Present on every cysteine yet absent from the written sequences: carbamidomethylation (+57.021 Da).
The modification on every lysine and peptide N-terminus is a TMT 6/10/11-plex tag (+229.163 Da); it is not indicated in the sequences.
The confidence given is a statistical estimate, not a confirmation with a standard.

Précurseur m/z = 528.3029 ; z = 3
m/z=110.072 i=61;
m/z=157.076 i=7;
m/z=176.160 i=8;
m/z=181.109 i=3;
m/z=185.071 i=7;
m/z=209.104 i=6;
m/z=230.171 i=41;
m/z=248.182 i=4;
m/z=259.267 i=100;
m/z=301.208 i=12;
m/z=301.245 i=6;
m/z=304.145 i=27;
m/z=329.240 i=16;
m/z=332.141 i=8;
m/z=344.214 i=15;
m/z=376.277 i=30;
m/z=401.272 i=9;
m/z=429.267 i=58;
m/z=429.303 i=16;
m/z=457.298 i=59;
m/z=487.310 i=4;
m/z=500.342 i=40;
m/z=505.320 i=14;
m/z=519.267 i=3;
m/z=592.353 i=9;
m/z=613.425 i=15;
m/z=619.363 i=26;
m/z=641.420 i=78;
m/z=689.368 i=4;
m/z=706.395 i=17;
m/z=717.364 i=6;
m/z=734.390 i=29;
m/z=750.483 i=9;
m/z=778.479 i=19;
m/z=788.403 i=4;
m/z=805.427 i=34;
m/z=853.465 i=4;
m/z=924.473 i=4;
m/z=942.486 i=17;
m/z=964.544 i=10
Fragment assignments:
immonium H	110.072
int HA-CO	181.109
int HA	209.104
tag ion	230.171
a(1)	301.245
b(1)	329.240
y(1)	376.277
a(2)	429.303
b(2)	457.298
y(2)-H2O	487.310
a(3)	500.342
y(2)	505.320
a(4)	613.425
y(3)	619.363
b(4)	641.420
y(4)-NH3	717.364
y(4)	734.390
a(5)	750.483
b(5)	778.479
y(5)-NH3	788.403
y(5)	805.427
y(6)-H2O	924.473
y(6)	942.486
b(7)	964.544
Proposed peptide: VQAIHADNEK
Conf.: 99%
Modifications: only the fixed ones; Chemical formula: C63[13C]8H117N17[15N]2O21; Explained intensity: 65%; Bonds covered: 8 of 9; Protein: Putative ATP-binding protein YdiF (ydiF, O05519); Neutral mass: 1581.887 Da

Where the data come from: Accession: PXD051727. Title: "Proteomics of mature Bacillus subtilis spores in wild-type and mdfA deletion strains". The sample was obtained from Bacillus subtilis PY79. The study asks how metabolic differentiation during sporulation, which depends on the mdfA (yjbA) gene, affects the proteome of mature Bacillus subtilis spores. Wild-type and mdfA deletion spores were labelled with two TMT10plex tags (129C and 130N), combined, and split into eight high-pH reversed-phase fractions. Sample conditions: strain: PY79; material: mature spores; extract: high pH reversed-phase peptide fraction; fraction: 3. Proteolytic enzyme: trypsin. The peptides were measured on Orbitrap Fusion.